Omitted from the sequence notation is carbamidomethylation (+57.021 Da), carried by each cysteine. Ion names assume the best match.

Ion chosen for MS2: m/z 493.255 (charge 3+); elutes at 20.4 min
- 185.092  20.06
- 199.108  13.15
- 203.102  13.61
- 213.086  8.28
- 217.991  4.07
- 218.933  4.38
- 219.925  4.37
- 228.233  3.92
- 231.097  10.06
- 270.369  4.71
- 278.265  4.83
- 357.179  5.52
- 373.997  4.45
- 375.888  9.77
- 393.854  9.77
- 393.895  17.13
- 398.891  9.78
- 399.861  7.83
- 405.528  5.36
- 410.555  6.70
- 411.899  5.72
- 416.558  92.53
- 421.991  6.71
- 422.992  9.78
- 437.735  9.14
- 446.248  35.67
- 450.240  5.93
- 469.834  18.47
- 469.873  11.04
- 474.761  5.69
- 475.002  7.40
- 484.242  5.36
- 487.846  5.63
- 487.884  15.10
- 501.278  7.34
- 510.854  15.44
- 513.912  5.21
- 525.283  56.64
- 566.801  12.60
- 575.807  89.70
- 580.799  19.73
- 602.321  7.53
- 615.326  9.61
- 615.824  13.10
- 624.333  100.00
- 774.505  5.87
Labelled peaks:
501.278  y(5)
446.248  y(8)²⁺ +PHR
525.283  y(10)²⁺ +GT
575.807  y(11)²⁺ +T
624.333  y(12)²⁺ +P
416.558  y(12)³⁺
450.240  y(13)³⁺ +T
231.097  b(2) +ET
437.735  y(8)-NH3²⁺
566.801  y(11)-H2O²⁺
615.326  y(12)-H2O²⁺
615.824  y(12)-NH3²⁺
213.086  b(2)-H2O
203.102  a(2)
199.108  internal-TP
357.179  internal-TPTG
Candidates:
#1 ETPTGTPHRPTAGR [90%]
Elemental formula: C61H100N22O21
Monoisotopic mass: 1476.7433 Da
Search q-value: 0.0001
Protein match: Uncharacterized protein (CTHT_0063810, G0SEH9)
Position in protein: 15-28
Taxon: Chaetomium thermophilum
Observed mass: 1476.743 Da
Order not fixed by the main ion series: G5-T6, P7-R9, P10-R14

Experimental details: The sample was prepared from Thermochaetoides thermophila. Sample details: material: purified mitochondrial complex I. Cleavage enzyme: trypsin. Fragmentation by HCD; spectra measured on Orbitrap Fusion Lumos.